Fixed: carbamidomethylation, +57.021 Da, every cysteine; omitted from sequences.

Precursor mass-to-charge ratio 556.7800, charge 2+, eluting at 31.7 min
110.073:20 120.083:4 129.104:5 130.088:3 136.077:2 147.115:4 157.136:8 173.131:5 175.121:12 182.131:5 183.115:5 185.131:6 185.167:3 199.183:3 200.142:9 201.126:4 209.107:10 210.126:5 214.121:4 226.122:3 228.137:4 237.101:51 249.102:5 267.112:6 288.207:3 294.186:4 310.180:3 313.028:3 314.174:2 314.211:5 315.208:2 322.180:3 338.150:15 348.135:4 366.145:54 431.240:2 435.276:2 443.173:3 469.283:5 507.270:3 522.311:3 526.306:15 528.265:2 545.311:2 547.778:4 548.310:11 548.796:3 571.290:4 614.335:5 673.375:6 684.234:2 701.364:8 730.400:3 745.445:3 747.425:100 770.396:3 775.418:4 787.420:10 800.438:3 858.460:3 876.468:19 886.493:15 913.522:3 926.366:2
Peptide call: (+42.01)-GHEPQSFIR
Confidence: 0.99
Chemical formula: C49H73N15O15; Explained intensity: 61%; Bond coverage: 7 of 8; Protein match: Testis-specific Y-encoded-like protein 1 (TSPYL1, Q9H0U9); Precursor neutral mass: 1111.545 Da; Residues whose order the peaks leave open: P4-Q5
Ions assigned:
747.425 y(6)
366.145 b(3)
237.101 b(2)
110.073 Imm-H
876.468 y(7)
338.150 a(3)
175.121 y(1)
209.107 a(2)
267.112 internal HE
249.102 internal HE-H2O
547.778 p-H2O^2+
348.135 b(3)-H2O
120.083 Imm-F
226.122 internal PQ
507.270 y(8)^2+
522.311 y(4)
288.207 y(2)
858.460 y(7)-H2O
730.400 y(6)-NH3
435.276 y(3)

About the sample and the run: Source organism: Homo sapiens. Digestion enzyme: trypsin. Fragmentation technique: HCD.